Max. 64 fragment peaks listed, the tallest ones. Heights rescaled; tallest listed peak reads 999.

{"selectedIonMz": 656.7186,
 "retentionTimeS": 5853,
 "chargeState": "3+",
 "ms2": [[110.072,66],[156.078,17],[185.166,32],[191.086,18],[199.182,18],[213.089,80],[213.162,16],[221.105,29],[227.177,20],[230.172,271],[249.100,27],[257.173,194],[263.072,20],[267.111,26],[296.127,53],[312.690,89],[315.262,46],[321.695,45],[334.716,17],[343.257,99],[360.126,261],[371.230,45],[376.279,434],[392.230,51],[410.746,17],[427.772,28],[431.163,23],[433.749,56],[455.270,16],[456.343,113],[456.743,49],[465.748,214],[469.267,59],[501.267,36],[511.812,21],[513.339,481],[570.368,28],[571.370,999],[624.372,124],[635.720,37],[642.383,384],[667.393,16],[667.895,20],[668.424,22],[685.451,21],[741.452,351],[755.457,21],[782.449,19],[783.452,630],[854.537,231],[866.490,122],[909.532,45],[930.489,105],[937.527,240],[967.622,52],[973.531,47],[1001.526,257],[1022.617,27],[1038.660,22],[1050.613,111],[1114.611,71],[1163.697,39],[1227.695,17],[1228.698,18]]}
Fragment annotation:
376.279	y1+ +K[TMT6plex]
513.339	y2+ +H
257.173	y2++
642.383	y3+ +E
321.695	y3++
741.452	y4+ +V
371.230	y4++
854.537	y5+ +L
427.772	y5++
967.622	y6+ +L
1038.660	y7+ +A
343.257	b1+ +[TMT6plex]-L
456.343	b2+ +L
571.370	b3+ +D
668.424	b4+ +P
783.452	b5+ +D
930.489	b6+ +M[Oxidation]
1001.526	b7+ +A
1114.611	b8+ +L
1227.695	b9+ +L
624.372	y3-H2O+
312.690	y3-H2O++
866.490	b6-CH4SO+
937.527	b7-CH4SO+
1050.613	b8-CH4SO+
1163.697	b9-CH4SO+
315.262	a1+
755.457	a5+
973.531	a7+
185.166	LV-CO internal
199.182	LL-CO internal
213.089	DP internal
213.162	LV internal
227.177	LL internal
249.100	EH-H2O internal
263.072	DM[Oxidation] internal
267.111	EH internal
360.126	PDM[Oxidation] internal
431.163	PDM[Oxidation]A internal
110.072	immonium H
230.172	tag ion
1228.698	b9+ isotope
Putative IDs:
  [TMT6plex]-LLDPDM[Oxidation]ALLVEHK[TMT6plex]: very strong, 99%
Mods: a TMT 6/10/11-plex tag on the N-terminus, oxidation on M6 and a TMT 6/10/11-plex tag on K13 | Elemental formula: C83[13C]8H152N18[15N]2O25S | Calculated mass: 1967.1167 Da | Mass error: +8.8 ppm | Bond coverage: 12 of 12 | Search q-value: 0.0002 | Protein: FAD-dependent pyridine nucleotide-disulphide oxidoreductase (Dhaf_0250, B8G0P9) | Location: 195-207 | Order not shown by the fragments: none

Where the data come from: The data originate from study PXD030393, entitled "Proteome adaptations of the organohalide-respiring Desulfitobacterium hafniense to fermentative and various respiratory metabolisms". The sample was prepared from Desulfitobacterium hafniense DCB-2. Experimental condition: strain: DCB-2; material: cells; extract: OFF-Gel peptide fraction; fraction: 02. The proteins underwent trypsin digestion. Spectra were recorded on Orbitrap Fusion Lumos using HCD fragmentation.